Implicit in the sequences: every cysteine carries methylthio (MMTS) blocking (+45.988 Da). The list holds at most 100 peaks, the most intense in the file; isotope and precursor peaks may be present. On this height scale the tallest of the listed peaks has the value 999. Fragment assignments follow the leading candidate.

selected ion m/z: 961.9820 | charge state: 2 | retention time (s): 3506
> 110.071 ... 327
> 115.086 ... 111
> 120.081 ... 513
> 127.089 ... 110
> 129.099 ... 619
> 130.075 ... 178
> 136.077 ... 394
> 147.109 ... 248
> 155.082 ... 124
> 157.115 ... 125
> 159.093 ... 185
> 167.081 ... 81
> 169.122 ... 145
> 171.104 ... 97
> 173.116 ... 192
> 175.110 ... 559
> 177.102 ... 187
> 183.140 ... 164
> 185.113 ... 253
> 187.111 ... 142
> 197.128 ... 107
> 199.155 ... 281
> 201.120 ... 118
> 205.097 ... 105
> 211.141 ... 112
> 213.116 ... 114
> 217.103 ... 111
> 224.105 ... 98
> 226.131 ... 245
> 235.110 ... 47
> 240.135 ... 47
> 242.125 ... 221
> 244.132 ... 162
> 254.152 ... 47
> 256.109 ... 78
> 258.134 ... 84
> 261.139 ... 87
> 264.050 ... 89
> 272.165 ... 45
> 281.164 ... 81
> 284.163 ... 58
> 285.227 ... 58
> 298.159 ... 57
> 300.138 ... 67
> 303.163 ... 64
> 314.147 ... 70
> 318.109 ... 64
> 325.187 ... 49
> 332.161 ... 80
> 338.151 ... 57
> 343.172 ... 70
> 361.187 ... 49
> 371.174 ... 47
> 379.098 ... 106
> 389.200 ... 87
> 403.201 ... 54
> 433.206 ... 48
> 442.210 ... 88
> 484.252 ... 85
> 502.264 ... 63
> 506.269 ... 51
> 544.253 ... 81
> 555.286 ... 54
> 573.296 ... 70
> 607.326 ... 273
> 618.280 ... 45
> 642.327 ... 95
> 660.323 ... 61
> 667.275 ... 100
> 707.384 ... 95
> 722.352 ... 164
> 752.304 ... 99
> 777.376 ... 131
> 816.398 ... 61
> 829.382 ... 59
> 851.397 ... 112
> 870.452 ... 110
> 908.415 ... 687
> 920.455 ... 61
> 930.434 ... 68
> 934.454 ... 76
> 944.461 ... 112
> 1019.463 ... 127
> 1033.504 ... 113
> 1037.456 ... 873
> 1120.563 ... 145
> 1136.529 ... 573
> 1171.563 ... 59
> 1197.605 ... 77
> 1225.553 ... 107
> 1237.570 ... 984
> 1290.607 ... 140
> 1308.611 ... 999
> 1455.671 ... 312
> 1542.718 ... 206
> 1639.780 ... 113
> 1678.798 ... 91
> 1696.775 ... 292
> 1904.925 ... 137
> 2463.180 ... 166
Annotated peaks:
120.081  imm(F)
332.161  int PSF
403.201  int PSFA
506.269  y4
607.326  y5
722.352  y6
851.397  y7
908.415  y8
1019.463  y9-H2O
1037.456  y9
1136.529  y10
1237.570  y11
1290.607  y12-H2O
1308.611  y12
1455.671  y13
1542.718  y14
1639.780  y15
1678.798  y16-H2O
1696.775  y16
Peptide call: ILGPSFATVEGEDTSMLR, confident, 99%
Mods: none
Monoisotopic mass: 1921.9455 Da
Mass error: +2.0 ppm
Intensity explained: 40%
Bond coverage: 13 of 17
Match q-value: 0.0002
Precursor neutral mass: 1921.949 Da
Order not fixed by the main ion series: S15-R18

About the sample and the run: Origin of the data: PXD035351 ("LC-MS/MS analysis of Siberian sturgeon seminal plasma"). Sample origin: Acipenser baerii. Seminal plasma by double centrifugation, 3 kDa concentration; TCEP reduction, MMTS alkylation, trypsin digestion, HLB desalting; Evosep One with C18 column, Orbitrap Exploris 480 DDA HCD, four MS1 ranges (350-600, 600-800, 800-1400, 350-1400 m/z). Sample conditions: material: seminal plasma; treatment: LH-RH injection. Protease: trypsin. Instrument = Orbitrap Exploris 480.